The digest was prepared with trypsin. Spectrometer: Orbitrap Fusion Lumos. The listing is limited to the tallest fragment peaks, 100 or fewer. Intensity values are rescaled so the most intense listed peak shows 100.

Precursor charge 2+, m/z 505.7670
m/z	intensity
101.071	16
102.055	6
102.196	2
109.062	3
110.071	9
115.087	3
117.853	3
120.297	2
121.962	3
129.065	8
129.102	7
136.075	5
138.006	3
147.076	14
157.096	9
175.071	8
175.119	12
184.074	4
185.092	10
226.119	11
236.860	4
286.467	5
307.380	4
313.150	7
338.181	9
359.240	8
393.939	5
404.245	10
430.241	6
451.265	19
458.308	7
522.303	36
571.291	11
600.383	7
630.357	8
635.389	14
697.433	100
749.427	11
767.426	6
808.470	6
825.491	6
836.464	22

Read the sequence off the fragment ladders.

Precursor at m/z 505.7670 and 2+, hence neutral mass 1009.519 Da.

In the y series, reading runs from the C-terminus and begins at water plus a proton (19.018):
y1 175.119: +156.101 = R
y2 338.181: +163.062 = Y
y3 451.265: +113.084 = L/I
y4 522.303: +71.038 = A
y5 635.389: +113.086 = L/I
y6 749.427: +114.038 = N
y7 836.464: +87.037 = S
The gap from the last y ion to the whole peptide (MH+) is 174.06, which corresponds to possibly S + S

Together the steps give [gap 174.06]SNLALYR, with each open stretch written as its mass. Read L as L or I.

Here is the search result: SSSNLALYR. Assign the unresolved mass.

The gap of 174.06 is SS, calculated 174.064.
Peptide mass: 1009.519 Da (calculated).

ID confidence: confident, 99%
Fragment assignments:
mz,ion
522.303,y4
836.464,y7
451.265,y3
635.389,y5
147.076,a2
175.119,y1
749.427,y6
338.181,y2
175.071,b2
136.075,immonium Y